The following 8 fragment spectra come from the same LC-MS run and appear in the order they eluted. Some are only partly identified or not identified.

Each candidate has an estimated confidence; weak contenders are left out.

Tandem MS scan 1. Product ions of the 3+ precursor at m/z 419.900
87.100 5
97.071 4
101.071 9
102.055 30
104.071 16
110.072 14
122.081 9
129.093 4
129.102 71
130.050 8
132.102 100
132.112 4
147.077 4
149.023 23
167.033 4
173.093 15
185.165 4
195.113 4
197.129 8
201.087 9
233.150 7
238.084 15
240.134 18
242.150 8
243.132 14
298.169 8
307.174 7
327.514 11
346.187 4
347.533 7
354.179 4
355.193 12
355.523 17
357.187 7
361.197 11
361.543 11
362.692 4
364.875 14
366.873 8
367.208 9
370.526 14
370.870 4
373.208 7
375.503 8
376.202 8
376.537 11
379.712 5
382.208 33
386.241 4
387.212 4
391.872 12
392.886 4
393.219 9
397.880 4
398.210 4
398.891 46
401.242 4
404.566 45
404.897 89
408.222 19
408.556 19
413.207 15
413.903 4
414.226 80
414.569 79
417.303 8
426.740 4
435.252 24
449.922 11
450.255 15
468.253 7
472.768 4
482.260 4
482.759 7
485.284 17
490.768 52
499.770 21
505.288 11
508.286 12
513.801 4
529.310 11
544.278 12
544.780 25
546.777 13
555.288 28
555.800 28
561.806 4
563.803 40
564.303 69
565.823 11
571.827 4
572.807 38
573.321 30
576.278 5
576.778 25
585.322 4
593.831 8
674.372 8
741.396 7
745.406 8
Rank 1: AERKQQKEQL
How sure: 0.99
Alternatives: none
Matched intensity: 32%
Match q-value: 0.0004
Observed mass: 1256.678 Da
Labelled peaks: immonium Q (101.071); immonium E (102.055); y1+ (132.102); a2+ (173.093); b2+ (201.087); y2-H2O+ (242.150); y2-NH3+ (243.132); b5-H2O++ (298.169); b5++ (307.174); b3+ (357.187); b6-NH3++ (362.692); y6++ (387.212); precursor-H2O+++ (413.903); precursor-NH3+++ (414.226); b7-NH3++ (426.740); b7++ (435.252); b4-NH3+ (468.253); b4+ (485.284); b8-H2O++ (490.768); b8++ (499.770); y8++ (529.310); b9-NH3++ (555.288); b9++ (563.803); y9-NH3++ (585.322); y9++ (593.831); b6+ (741.396)

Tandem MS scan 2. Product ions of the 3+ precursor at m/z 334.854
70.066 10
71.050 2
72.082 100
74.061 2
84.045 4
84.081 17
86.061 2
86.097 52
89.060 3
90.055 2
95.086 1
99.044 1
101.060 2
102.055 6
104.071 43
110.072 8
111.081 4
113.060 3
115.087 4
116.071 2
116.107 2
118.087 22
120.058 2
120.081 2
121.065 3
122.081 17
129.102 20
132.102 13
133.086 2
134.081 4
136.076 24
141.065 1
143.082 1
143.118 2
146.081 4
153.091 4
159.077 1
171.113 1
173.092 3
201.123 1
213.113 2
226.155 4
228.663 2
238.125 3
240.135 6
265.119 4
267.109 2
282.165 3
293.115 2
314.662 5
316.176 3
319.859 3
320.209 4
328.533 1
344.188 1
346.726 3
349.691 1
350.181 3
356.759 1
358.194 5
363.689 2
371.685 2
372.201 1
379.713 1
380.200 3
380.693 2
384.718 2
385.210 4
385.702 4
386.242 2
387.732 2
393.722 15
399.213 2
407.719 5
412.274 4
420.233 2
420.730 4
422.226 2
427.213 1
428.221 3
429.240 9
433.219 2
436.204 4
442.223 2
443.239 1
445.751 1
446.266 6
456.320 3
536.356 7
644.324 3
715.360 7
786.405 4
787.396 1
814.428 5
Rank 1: KEKEEVAAV
How sure: 0.99
Alternatives: none
Matched intensity: 31%
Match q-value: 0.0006
Observed mass: 1001.540 Da
Labelled peaks: immonium V (72.082); immonium E-H2O (84.045); immonium K-NH3 (84.081); immonium E (102.055); y1+ (118.087); b2-NH3++ (121.065); y2-H2O+ (171.113); b2-H2O+ (240.135); b6-NH3++ (363.689); b6++ (372.201); b3+ (386.242); b7++ (407.719); b8++ (443.239); b5+ (644.324); b7+ (814.428)

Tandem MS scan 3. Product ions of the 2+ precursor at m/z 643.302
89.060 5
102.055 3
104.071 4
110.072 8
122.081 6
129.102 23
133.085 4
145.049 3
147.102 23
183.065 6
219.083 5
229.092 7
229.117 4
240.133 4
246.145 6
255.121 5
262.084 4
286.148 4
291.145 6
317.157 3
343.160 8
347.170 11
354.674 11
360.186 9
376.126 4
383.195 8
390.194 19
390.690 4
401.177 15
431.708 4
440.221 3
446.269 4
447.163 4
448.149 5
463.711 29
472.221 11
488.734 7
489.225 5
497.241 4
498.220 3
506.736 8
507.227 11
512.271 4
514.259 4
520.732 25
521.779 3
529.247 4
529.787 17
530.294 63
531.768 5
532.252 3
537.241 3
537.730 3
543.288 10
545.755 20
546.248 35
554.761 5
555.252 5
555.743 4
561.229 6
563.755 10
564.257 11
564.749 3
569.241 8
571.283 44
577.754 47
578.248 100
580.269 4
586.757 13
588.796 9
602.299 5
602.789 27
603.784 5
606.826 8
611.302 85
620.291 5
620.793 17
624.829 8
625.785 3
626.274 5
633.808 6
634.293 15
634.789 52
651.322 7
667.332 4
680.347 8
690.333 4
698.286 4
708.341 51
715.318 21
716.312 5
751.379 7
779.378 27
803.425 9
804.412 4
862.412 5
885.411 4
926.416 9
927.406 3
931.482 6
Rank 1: REDAVHAM[Oxidation]NNL
How sure: 0.99
Alternatives: none
Matched intensity: 47%
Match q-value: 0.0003
Observed mass: 1284.589 Da
Labelled peaks: immonium E (102.055); immonium H (110.072); y2-NH3+ (229.117); y2+ (246.145); b2+ (286.148); y3-NH3+ (343.160); b6++ (354.674); y3+ (360.186); internal M[Oxidation]NN (376.126); b7++ (390.194); b3+ (401.177); internal AM[Oxidation]NN (447.163); b8++ (463.711); y4+ (507.227); y5-CH4SO+ (514.259); b9++ (520.732); a5+ (543.288); y5-NH3+ (561.229); b10-NH3++ (569.241); b5+ (571.283); b10++ (577.754); precursor-CH4SO++ (611.302); precursor-H2O++ (634.293); precursor-NH3++ (634.789); y6-CH4SO+ (651.322); a6+ (680.347); b6-H2O+ (690.333); y6-NH3+ (698.286); b6+ (708.341); y6+ (715.318); a7+ (751.379); b7+ (779.378); b8-CH4SO+ (862.412); b8+ (926.416)

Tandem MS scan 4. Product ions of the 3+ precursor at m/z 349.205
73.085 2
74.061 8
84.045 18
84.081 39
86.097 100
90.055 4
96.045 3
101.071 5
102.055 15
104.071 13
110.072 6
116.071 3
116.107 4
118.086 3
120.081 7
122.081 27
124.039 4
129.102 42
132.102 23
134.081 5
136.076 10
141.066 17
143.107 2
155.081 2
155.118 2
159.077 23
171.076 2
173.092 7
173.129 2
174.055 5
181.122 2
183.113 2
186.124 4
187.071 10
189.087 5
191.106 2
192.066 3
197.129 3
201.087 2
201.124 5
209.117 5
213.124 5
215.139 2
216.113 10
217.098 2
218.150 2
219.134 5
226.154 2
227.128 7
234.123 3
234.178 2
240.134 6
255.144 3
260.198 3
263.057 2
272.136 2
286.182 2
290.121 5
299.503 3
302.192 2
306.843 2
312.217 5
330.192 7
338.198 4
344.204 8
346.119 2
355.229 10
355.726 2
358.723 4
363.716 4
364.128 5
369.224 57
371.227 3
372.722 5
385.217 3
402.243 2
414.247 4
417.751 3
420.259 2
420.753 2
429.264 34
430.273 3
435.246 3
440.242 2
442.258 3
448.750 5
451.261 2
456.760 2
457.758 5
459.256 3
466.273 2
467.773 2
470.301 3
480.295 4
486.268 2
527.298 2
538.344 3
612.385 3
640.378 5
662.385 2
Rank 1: KGKRDLESL
How sure: 0.65
Alternatives: none
Observed mass: 1044.593 Da
Labelled peaks: immonium E-H2O (84.045); immonium K-NH3 (84.081); immonium L/I (86.097); immonium E (102.055); y1+ (132.102); b2+ (186.124); y2-H2O+ (201.124); y2+ (219.134); internal RDL (385.217); b8-H2O++ (448.750); b8++ (457.758); y8++ (459.256)

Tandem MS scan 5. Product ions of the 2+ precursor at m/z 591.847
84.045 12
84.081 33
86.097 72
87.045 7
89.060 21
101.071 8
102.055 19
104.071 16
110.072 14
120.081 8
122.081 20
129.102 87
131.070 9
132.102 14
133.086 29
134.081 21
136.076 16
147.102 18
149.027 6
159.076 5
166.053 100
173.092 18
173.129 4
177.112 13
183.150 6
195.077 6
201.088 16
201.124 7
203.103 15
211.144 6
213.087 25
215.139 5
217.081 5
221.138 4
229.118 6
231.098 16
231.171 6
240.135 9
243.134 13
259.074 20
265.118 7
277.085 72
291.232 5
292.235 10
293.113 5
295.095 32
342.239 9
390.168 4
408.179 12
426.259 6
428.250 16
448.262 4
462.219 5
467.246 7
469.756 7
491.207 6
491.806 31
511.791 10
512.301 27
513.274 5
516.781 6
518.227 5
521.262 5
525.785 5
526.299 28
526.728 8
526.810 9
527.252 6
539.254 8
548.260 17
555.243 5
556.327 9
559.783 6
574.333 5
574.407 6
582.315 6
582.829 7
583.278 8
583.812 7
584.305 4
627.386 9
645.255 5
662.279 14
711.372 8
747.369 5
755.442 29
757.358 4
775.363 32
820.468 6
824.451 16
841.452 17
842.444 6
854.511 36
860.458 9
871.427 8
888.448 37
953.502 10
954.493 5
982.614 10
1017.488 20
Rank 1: AEKVQREPLL
How sure: 0.99
Alternatives: none
Matched intensity: 27%
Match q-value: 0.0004
Observed mass: 1181.679 Da
Labelled peaks: immonium E-H2O (84.045); immonium K-NH3 (84.081); immonium L/I (86.097); immonium Q (101.071); immonium E (102.055); y1+ (132.102); a2+ (173.092); b2+ (201.088); y3+ (342.239); b4+ (428.250); b8++ (469.756); y8++ (491.806); b9++ (526.299); y9++ (556.327); y5+ (627.386); y6+ (755.442); b7+ (841.452); y7+ (854.511); y8+ (982.614)

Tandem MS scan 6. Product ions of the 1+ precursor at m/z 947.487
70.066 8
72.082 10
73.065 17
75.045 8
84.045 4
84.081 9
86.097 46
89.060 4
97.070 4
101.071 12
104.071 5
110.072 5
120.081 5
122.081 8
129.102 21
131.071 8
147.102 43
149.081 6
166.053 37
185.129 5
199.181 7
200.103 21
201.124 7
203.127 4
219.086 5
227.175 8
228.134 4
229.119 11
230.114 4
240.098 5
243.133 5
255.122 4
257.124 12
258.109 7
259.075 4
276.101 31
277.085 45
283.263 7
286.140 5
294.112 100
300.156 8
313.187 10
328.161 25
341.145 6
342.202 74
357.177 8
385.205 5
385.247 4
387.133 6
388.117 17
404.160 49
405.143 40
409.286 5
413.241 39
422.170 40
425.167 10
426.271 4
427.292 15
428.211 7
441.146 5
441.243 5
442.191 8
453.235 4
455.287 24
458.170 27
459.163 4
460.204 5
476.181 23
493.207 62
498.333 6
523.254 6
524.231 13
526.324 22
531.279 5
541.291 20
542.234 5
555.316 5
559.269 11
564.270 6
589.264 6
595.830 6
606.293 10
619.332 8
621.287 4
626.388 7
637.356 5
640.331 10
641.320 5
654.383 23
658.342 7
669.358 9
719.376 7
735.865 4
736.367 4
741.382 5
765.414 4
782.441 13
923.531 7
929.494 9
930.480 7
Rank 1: LDLIAQQM[Oxidation]
How sure: 0.99
Alternatives: none
Matched intensity: 53%
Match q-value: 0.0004
Observed mass: 946.480 Da
Labelled peaks: immonium Q-NH3 (84.045); immonium L/I (86.097); immonium Q (101.071); y1+ (166.053); a2+ (201.124); b2+ (229.119); y2-CH4SO+ (230.114); y2-H2O+ (276.101); y2+ (294.112); internal IAQ (313.187); internal AQQ (328.161); b3+ (342.202); y3-H2O+ (404.160); internal DLIA (413.241); y3+ (422.170); internal LIAQ (426.271); a4+ (427.292); internal IAQQ (441.243); b4+ (455.287); y4-NH3+ (476.181); y4+ (493.207); a5+ (498.333); b5+ (526.324); y5-NH3+ (589.264); y5+ (606.293); a6+ (626.388); b6-NH3+ (637.356); b6+ (654.383); y6+ (719.376); b7-NH3+ (765.414); b7+ (782.441)

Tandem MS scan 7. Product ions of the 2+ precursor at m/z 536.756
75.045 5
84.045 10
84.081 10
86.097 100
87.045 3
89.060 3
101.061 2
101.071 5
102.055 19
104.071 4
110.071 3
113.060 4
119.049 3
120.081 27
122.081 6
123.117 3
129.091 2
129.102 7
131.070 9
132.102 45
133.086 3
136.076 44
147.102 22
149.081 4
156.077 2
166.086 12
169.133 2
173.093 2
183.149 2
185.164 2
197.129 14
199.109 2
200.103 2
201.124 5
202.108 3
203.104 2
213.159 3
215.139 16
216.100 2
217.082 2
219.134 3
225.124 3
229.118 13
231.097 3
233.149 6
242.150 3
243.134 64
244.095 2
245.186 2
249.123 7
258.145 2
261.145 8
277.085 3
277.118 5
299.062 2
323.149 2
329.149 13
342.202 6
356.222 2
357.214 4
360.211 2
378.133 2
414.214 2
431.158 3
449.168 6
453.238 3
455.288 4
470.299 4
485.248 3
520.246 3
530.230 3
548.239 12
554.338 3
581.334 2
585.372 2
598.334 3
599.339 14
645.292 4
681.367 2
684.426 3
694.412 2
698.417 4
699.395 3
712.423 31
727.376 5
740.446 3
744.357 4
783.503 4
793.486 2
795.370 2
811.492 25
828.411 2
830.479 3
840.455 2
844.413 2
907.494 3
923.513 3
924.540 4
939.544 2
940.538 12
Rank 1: M[Oxidation]ETAVPVYF
How sure: 0.99
Alternatives: none
Matched intensity: 22%
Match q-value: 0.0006
Observed mass: 1071.497 Da
Labelled peaks: immonium E-H2O (84.045); immonium E (102.055); immonium F (120.081); immonium Y (136.076); y1+ (166.086); b2+ (277.085); y2+ (329.149); b3+ (378.133); b4-H2O+ (431.158); b4+ (449.168); a5+ (520.246); b5-H2O+ (530.230); b5+ (548.239); b6+ (645.292); b7+ (744.357)

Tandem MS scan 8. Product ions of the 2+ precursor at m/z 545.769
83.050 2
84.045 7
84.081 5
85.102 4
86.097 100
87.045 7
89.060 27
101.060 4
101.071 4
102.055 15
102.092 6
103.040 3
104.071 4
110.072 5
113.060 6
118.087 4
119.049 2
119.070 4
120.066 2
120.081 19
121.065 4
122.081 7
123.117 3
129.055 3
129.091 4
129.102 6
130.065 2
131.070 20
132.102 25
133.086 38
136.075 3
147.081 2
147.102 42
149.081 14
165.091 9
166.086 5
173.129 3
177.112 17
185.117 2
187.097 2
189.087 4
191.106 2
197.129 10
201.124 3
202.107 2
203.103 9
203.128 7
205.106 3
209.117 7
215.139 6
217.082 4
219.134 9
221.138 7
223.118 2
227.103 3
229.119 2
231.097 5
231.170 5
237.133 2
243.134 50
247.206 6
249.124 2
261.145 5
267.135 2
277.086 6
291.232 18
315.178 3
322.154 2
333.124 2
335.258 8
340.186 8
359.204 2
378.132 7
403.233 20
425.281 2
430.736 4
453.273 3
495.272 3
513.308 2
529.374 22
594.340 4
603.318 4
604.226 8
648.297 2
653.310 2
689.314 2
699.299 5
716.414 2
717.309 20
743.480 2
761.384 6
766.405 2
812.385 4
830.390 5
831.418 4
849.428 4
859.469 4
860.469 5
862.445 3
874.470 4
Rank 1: M[Oxidation]ETPELIEL
How sure: 0.99
Alternatives: none
Matched intensity: 34%
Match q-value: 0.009
Observed mass: 1089.523 Da
Labelled peaks: immonium E-H2O (84.045); immonium L/I (86.097); immonium E (102.055); y1+ (132.102); y2-H2O+ (243.134); y2+ (261.145); b2+ (277.086); internal PEL (340.186); b3+ (378.132); internal PELI (453.273); b5+ (604.226); b6-CH4SO+ (653.310); a6+ (689.314); b6-H2O+ (699.299); b6+ (717.309); b7-H2O+ (812.385); b7+ (830.390)

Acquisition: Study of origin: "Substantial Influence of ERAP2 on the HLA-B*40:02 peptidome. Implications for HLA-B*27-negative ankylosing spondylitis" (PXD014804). Sample species: Homo sapiens. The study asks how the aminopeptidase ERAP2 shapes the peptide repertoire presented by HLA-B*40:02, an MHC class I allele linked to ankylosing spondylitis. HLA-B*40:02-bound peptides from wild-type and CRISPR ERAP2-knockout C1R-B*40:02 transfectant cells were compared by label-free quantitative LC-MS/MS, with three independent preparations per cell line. Sample details: strain: HMy2.C1R transfected with HLA-B*40:02; material: B lymphoblastoid cells; extract: HLA class I-bound peptides (W6/32 immunoaffinity, acid elution). A protease was not used on the sample before the peptides were measured. Mass spectrometer Q Exactive, fragmentation HCD.